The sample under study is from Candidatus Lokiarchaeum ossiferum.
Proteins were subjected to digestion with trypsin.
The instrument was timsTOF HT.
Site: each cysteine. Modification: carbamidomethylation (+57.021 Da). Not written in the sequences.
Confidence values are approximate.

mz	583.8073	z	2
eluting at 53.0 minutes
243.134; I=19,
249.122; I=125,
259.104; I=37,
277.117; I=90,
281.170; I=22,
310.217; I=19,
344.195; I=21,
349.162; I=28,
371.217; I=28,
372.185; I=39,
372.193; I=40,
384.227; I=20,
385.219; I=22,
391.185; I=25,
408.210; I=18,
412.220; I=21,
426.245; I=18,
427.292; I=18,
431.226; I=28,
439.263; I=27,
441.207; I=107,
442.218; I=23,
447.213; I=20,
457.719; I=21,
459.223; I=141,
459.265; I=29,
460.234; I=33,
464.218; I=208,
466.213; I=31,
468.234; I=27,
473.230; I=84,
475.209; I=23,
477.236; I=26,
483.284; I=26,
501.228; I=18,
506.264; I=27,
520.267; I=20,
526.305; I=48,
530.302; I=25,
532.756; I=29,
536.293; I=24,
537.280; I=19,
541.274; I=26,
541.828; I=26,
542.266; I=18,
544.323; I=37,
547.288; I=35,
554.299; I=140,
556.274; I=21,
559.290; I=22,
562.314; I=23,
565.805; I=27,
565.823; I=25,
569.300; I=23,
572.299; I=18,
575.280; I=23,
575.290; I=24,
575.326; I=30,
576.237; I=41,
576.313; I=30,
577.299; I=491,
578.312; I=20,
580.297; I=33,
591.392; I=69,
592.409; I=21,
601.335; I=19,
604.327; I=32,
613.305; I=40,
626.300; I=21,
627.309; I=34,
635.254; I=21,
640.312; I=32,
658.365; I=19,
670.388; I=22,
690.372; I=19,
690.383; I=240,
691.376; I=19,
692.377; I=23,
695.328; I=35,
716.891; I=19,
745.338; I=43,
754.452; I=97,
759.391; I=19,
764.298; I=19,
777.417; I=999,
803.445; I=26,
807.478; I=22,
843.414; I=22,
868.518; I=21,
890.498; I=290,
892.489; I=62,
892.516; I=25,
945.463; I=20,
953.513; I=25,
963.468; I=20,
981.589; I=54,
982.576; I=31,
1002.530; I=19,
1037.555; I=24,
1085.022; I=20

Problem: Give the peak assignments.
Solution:
464.218,y4
577.299,y5 +L
690.383,y6 +I
777.417,y7 +S
890.498,y8 +I
1037.555,y9 +F
277.117,b2 +EF
477.236,b4 +IS
559.290,y5-H2O
259.104,b2-H2O
372.193,b3-H2O
459.223,b4-H2O
572.299,b5-H2O
249.122,a2
575.290,parent-NH3 2+
427.292,internal-ISIL

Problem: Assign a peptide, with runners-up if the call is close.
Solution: EFISILGMEK 0.99

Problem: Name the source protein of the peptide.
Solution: Peptidase T (NEF87_000670, A0ABY6HLJ0), residues 388 to 397.